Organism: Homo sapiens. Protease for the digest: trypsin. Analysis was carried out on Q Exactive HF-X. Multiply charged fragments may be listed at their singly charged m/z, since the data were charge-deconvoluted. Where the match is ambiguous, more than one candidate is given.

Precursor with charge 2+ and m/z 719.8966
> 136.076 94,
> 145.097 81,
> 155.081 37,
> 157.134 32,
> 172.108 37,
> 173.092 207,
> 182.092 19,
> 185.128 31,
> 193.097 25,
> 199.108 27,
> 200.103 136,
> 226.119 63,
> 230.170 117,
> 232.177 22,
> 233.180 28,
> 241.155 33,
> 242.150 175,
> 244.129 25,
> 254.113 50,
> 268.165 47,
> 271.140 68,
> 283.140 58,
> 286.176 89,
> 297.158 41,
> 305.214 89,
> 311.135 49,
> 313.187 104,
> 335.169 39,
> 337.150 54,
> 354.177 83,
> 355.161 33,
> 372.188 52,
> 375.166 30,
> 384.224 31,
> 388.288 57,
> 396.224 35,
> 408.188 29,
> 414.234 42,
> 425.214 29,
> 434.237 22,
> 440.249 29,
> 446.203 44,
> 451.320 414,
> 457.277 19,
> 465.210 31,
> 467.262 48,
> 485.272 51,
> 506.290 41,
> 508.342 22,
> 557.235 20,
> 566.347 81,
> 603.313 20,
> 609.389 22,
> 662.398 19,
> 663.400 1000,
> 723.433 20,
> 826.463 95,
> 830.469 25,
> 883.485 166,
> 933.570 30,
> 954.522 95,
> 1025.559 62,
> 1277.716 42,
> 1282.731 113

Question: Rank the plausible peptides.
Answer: TAIQAAGYPDK[+304.2071] (firm)

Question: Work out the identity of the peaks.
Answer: 136.076 (imm(Y)), 145.097 (a2), 155.081 (b2-18), 157.134 (internal-AI-28), 172.108 (internal-QA-28), 173.092 (b2), 185.128 (internal-AI), 200.103 (internal-QA), 242.150 (internal-IQ), 268.165 (b3-18), 271.140 (internal-QAA), 286.176 (b3), 305.214 (cleaved tag), 313.187 (internal-AIQ), 384.224 (internal-AIQA), 396.224 (b4-18), 414.234 (b4), 451.320 (y1), 457.277 (a5), 467.262 (b5-18), 485.272 (b5), 566.347 (y2), 663.400 (y3), 826.463 (y4), 883.485 (y5), 954.522 (y6), 1025.559 (y7)

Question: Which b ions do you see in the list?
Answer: b2, b3, b4 and b5.